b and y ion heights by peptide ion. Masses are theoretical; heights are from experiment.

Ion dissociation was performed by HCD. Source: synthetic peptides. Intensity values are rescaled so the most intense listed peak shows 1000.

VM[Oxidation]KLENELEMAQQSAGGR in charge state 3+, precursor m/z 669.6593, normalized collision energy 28
703.348: 1000 y7
447.231: 910 y5
575.290: 910 y6
774.385: 760 y8
551.776: 520 b9 2+
905.426: 520 y9
360.199: 340 y4
1034.468: 330 y10
487.255: 260 b8 2+
1102.545: 260 b9
289.162: 240 y3
860.418: 230 b7
430.713: 210 b7 2+
652.815: 130 b11 2+
617.296: 120 b10 2+
716.844: 120 b12 2+
453.217: 110 y9 2+
973.502: 110 b8
247.111: 100 b2
175.119: 80 y1
232.140: 80 y2
731.376: 80 b6
1304.622: 80 b11
352.178: 70 y7 2+
375.206: 70 b3
780.873: 70 b13 2+
1233.585: 70 b10
387.696: 60 y8 2+
488.290: 50 b4
954.451: 40 y17 2+
288.148: 30 y6 2+
574.280: 30 y11 2+
824.389: 30 b14 2+
1432.681: 20 b12

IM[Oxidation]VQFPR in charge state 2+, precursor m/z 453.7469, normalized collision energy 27
646.367: 1000 y5
261.127: 330 b2
547.299: 310 y4
793.403: 230 y6
419.240: 160 y3
397.205: 120 y6 2+
272.172: 110 y2
360.195: 60 b3
175.119: 20 y1
488.254: 20 b4

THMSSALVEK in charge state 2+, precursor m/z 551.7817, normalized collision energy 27
864.450: 1000 y8
239.114: 880 b2
501.258: 470 y9 2+
733.409: 360 y7
370.154: 270 b3
276.155: 120 y2
728.340: 120 b7
147.113: 110 y1
827.408: 90 b8
375.224: 70 y3
956.451: 70 b9
646.377: 60 y6
615.255: 50 b6
457.186: 30 b4
488.308: 20 y4
559.345: 20 y5
414.208: 10 b8 2+

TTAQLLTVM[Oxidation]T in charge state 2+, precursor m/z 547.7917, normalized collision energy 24
267.101: 1000 y2
120.066: 530 y1
467.217: 400 y4
203.103: 350 b2
628.366: 270 b6
515.282: 230 b5
975.518: 230 b9
580.301: 200 y5
366.169: 160 y3
402.198: 120 b4
729.414: 110 b7
828.483: 110 b8
693.385: 90 y6

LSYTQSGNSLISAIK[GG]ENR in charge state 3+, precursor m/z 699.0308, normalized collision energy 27
931.496: 1000 y7
660.342: 400 y4
1044.580: 380 y8
773.426: 290 y5
844.464: 250 y6
751.900: 200 y13 2+
866.453: 200 y15 2+
418.204: 170 y3
201.123: 160 b2
815.929: 140 y14 2+
466.251: 110 y7 2+
387.217: 100 y5 2+
938.421: 100 b9
947.984: 100 y16 2+
289.162: 90 y2
465.234: 80 b4
522.793: 80 y8 2+
991.500: 80 y17 2+
1051.505: 70 b10
708.384: 60 y12 2+
1157.664: 60 y9
422.735: 50 y6 2+
175.119: 40 y1
593.293: 40 b5
851.389: 40 b8
1244.696: 40 y10
1502.792: 40 y13
330.675: 30 y4 2+
364.187: 30 b3
680.325: 20 b6
1415.760: 20 y12
622.852: 10 y10 2+
679.873: 10 y11 2+
737.346: 10 b7
1164.589: 10 b11
1322.659: 10 b13

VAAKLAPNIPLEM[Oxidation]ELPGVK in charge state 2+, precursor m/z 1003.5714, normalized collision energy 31
554.366: 1000 b6
400.255: 610 y4
483.329: 590 b5
1452.777: 410 y13
1128.597: 290 y10
370.245: 260 b4
878.546: 200 b9
171.113: 130 b2
242.150: 110 b3
513.340: 100 y5
1523.814: 100 y14
789.417: 60 y7
883.000: 50 y16 2+
918.519: 50 y17 2+
147.113: 40 y1
765.462: 40 b8
642.382: 30 y6
747.405: 30 b14 2+
1241.681: 30 y11
1636.898: 30 y15
246.181: 20 y2
1355.724: 20 y12
303.203: 10 y3
651.419: 10 b7
1606.887: 10 b15

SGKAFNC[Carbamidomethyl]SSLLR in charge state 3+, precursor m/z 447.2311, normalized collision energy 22
488.319: 1000 y4
575.351: 700 y5
401.287: 280 y3
383.171: 210 b7 2+
288.203: 190 y2
605.304: 190 b6
303.156: 180 b6 2+
368.195: 160 y6 2+
735.382: 150 y6
626.827: 110 y11 2+
175.119: 100 y1
491.261: 90 b5
598.316: 90 y10 2+
765.335: 60 b7
425.216: 50 y7 2+
145.061: 40 b2
244.663: 40 y4 2+
273.156: 40 b3
344.193: 40 b4
201.147: 20 y3 2+
426.687: 20 b8 2+
939.399: 20 b9
852.367: 10 b8

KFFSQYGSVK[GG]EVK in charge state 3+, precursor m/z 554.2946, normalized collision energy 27
860.484: 1000 y7
617.362: 950 y4
638.330: 950 b5
803.462: 680 y6
246.181: 400 y2
716.430: 400 y5
147.113: 340 y1
1023.547: 320 y8
858.414: 230 b7
945.446: 220 b8
402.235: 170 y6 2+
512.277: 160 y8 2+
375.224: 150 y3
423.239: 140 b3
430.745: 140 y7 2+
766.891: 140 y12 2+
801.393: 140 b6
358.719: 130 y5 2+
510.271: 120 b4
1044.515: 120 b9
708.351: 90 b11 2+
757.886: 80 b12 2+
276.171: 70 b2
693.357: 70 y11 2+
1238.638: 60 y10
401.200: 50 b6 2+

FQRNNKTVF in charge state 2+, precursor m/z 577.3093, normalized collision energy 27
494.770: 1000 b8 2+
445.236: 530 b7 2+
788.416: 390 b6
394.712: 190 b6 2+
265.155: 170 y2
889.464: 160 b7
503.775: 90 y8 2+
660.321: 90 b5
166.086: 60 y1
276.134: 40 b2
878.484: 40 y7
546.278: 30 b4
366.202: 20 y3
432.235: 20 b3
494.297: 20 y4